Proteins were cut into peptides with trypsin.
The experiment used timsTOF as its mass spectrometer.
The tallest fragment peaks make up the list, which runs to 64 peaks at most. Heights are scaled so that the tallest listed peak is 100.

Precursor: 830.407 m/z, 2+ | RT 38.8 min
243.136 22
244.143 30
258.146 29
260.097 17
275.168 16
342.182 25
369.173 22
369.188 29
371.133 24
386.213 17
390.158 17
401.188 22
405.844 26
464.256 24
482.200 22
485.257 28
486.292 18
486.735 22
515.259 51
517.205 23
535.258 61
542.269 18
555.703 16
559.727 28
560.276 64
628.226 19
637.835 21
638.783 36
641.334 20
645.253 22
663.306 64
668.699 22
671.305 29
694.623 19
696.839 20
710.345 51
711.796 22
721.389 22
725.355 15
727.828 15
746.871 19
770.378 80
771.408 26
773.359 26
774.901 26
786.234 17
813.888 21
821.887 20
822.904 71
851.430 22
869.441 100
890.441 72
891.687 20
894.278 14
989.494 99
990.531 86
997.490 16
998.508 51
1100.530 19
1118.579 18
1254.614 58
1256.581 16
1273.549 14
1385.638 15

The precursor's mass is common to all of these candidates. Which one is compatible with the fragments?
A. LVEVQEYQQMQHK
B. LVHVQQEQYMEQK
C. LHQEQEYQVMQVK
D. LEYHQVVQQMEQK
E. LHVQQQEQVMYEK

LEYHQVVQQMEQK, choice D. The matched b and y ions number 1 for A, 3 for B, 0 for C, 12 for D and 0 for E.

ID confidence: near certain
Peak labels: 243.14 [b2]; 258.15 [y2-NH3]; 275.17 [y2]; 464.26 [int HQVV]; 486.74 [y8-NH3(2+)]; 517.21 [int QQME]; 535.26 [y4]; 663.31 [y5]; 671.31 [b5]; 770.38 [b6]; 773.36 [y6-H2O]; 821.89 [prec-NH3(2+)]; 851.43 [b7-H2O]; 869.44 [b7]; 890.44 [y7]; 989.49 [y8]; 997.49 [b8]; 1100.53 [y9-NH3]; 1254.61 [y10]; 1256.58 [b10]; 1385.64 [b11]